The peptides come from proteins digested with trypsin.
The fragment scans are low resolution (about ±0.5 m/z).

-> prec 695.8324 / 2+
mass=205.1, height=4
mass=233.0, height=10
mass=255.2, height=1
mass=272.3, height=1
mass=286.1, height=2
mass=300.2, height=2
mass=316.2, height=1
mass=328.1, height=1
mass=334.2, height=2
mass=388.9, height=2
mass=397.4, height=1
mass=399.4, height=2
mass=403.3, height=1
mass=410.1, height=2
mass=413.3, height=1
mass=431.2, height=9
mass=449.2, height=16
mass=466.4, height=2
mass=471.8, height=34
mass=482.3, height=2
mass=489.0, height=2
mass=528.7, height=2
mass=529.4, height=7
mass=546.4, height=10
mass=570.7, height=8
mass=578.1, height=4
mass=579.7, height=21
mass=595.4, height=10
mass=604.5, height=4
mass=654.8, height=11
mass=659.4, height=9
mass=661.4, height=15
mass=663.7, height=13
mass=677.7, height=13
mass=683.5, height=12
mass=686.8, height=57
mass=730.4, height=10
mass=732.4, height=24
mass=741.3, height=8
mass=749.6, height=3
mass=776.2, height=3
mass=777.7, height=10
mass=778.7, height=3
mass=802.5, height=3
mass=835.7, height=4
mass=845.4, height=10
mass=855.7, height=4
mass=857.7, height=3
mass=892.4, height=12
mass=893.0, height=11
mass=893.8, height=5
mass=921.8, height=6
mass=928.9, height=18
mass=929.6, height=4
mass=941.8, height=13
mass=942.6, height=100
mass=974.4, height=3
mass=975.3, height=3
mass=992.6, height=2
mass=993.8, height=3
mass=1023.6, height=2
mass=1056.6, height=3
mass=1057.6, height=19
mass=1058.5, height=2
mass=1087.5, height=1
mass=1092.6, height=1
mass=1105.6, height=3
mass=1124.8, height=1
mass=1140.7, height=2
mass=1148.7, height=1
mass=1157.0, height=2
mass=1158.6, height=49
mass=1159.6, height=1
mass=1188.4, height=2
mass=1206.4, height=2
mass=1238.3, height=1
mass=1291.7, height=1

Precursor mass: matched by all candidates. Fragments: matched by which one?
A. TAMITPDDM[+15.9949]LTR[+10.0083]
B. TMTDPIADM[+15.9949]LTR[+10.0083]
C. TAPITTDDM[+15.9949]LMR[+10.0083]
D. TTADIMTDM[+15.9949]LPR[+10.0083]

B.

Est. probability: 99%
Peaks accounted for:
205.1	a2
233.0	b2
286.1	y2
399.4	y3
431.2	b4-H2O
449.2	b4
471.8	y8 2+
546.4	y4 or b5
659.4	b6
661.4	y5
686.8	precursor-H2O 2+
730.4	b7
732.4	y6
845.4	b8 or y7
942.6	y8
974.4	b9-H2O
992.6	b9
1057.6	y9
1058.5	y9 isotope
1105.6	b10
1158.6	y10
1159.6	y10 isotope
1188.4	b11-H2O